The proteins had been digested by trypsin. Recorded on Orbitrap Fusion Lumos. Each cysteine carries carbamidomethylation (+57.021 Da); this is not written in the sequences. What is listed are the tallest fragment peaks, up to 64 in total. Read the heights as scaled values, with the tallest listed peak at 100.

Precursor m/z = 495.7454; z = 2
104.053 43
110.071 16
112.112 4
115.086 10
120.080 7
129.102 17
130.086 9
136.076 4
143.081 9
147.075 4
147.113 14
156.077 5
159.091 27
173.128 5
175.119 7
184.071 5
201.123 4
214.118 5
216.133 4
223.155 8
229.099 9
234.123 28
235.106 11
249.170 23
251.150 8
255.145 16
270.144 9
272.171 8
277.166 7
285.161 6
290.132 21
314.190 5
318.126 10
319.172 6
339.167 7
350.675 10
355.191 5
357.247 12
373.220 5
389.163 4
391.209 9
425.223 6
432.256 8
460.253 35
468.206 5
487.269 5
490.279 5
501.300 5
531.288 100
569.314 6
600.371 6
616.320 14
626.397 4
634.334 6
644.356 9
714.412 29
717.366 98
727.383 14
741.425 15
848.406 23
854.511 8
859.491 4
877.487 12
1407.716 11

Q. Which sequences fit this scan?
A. AAMWASTPR, probability 0.99

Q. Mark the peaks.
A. immonium M 104.053, a2 115.086, b2 143.081, immonium W 159.091, y1 175.119, y2-NH3 255.145, y2 272.171, internal MW-CO 290.132, internal MW 318.126, y6-NH3++ 350.675, y3 373.220, internal AMW 389.163, y4 460.253, y5 531.288, y6 717.366, y7 848.406

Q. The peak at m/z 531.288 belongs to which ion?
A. The signal at m/z 531.288 corresponds to y5, namely the last 5 residues (ASTPR), charge 1+.

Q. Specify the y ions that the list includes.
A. y1, y2, y3, y4, y5, y6 and y7.

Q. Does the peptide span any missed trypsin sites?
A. No missed cleavages.